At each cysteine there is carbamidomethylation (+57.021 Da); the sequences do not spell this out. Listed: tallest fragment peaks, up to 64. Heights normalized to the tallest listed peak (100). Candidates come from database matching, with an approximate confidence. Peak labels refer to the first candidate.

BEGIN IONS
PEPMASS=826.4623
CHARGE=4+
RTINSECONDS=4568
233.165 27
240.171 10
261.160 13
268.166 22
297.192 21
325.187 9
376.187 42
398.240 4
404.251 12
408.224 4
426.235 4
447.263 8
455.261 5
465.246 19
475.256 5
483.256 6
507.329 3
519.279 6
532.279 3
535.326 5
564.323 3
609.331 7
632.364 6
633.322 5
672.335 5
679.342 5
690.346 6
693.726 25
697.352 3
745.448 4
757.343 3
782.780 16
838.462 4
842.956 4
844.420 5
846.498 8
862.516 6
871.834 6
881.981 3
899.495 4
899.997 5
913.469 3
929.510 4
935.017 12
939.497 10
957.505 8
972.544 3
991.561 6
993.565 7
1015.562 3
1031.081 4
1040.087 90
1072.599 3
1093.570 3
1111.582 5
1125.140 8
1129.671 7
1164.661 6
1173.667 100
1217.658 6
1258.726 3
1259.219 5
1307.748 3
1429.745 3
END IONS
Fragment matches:
233.165 a2
261.160 b2
268.166 internal PGL
325.187 internal GPGL
376.187 b3
404.251 y4
447.263 a4
475.256 b4
519.279 y5
532.279 b5
535.326 internal PGLPGI
609.331 y11^2+
632.364 y6
633.322 b6
672.335 b7-18
690.346 b7
693.726 y19^3+
745.448 y7
782.780 y22^3+
842.956 y15^2+
844.420 b9
846.498 y8
871.834 y25^3+
899.495 y16^2+
899.997 y16^2+ iso1
929.510 a10
935.017 y17^2+
939.497 b10-18
957.505 b10
991.561 y18^2+
993.565 y9
1031.081 y19-18^2+
1040.087 y19^2+
1093.570 b12-18
1111.582 b12
1125.140 y21^2+
1164.661 y22-18^2+
1173.667 y22^2+
1217.658 y11
1258.726 y24^2+
1259.219 y24^2+ iso1
1429.745 y13
Peptide: FIDVGTGPGLPGIPLAIVRPDSHFTLLDSLGK (prob. 0.99)
Modifications: none
Monoisotopic mass: 3301.8074 Da
Explained intensity: 81%
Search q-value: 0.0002
Taxon: Photorhabdus laumondii
Residues the ladder does not order: F1-I2, V18-R19, P20-D21, S22-H23, S29-K32

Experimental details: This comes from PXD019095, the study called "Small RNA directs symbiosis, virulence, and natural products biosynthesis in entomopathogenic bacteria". Origin (species): Photorhabdus laumondii. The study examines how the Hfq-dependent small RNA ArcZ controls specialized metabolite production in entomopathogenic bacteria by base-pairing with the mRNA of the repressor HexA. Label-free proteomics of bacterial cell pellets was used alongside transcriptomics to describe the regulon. Cell pellets lysed in deoxycholate buffer, reduced with TCEP, alkylated with chloroacetamide, trypsin digested, desalted on C18 spin columns; nanoLC C18 30 min gradient on Q Exactive Plus, label-free quantification. Protease used: trypsin.